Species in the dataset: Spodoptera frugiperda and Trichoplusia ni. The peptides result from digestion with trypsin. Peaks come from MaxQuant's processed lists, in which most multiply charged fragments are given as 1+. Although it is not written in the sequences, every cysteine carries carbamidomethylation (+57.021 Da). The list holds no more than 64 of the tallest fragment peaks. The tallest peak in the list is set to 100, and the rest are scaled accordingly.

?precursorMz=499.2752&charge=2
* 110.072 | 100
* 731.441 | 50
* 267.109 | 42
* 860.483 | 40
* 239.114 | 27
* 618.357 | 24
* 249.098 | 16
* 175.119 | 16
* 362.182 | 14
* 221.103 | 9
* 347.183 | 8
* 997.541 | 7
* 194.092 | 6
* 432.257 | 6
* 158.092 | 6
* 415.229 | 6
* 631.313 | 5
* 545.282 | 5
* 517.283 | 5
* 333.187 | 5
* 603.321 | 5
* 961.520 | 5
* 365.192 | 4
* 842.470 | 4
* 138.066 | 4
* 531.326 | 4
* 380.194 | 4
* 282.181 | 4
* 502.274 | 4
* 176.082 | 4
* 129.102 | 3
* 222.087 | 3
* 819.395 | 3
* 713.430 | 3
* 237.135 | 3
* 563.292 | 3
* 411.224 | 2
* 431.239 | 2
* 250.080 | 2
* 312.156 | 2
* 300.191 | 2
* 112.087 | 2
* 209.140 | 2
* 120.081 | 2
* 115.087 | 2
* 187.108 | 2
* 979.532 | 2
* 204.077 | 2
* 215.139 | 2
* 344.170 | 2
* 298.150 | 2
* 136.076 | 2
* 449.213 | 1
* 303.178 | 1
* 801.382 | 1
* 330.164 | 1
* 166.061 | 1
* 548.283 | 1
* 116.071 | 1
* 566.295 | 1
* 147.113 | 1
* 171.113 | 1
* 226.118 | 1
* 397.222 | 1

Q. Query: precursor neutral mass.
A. 996.536 Da, calculated as (m/z − 1.00728) × 2.

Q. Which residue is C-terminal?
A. That is arginine (R).

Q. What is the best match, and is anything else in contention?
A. HEISVVGTR [almost certain, 99%]

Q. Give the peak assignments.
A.
110.07: Imm-H
731.44: y7
267.11: b2
860.48: y8
239.11: a2
618.36: y6
249.10: b2-H2O
175.12: y1
362.18: b3-H2O
997.54: precursor
432.26: y4
158.09: y1-NH3
415.23: y4-NH3
333.19: y3
842.47: y8-H2O
531.33: y5
380.19: b3
282.18: int ISV-H2O
713.43: y7-H2O
312.16: int EIS-H2O
300.19: int ISV
112.09: Imm-R-NH3
187.11: int SV
449.21: b4-H2O
330.16: int EIS
548.28: b5-H2O
566.30: b5